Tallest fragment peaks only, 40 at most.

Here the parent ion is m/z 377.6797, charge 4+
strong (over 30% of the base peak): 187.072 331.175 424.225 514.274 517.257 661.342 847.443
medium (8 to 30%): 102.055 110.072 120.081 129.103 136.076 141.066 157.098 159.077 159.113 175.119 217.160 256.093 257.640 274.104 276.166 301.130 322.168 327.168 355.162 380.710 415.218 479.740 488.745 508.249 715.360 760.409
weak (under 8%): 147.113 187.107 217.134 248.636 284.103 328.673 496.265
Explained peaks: 175.12 y1 +R, 110.07 immonium H, 136.08 immonium Y
Possible identities: {"TQSIYDDMKNHR": "uncertain"}
Probably mixed in: VGESVFHTTR, charge 3, m/z 378.20; its peaks: 157.10 b2, 276.17 y2, 514.27 y4, 661.34 y5, 760.41 y6, 847.44 y7

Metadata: Derived from Homo sapiens. Recorded for this sample: material: brain tissue; clinical group: idiopathic Parkinson's disease. Proteolysis was carried out with trypsin. Which instrument and fragmentation? Q Exactive HF and HCD.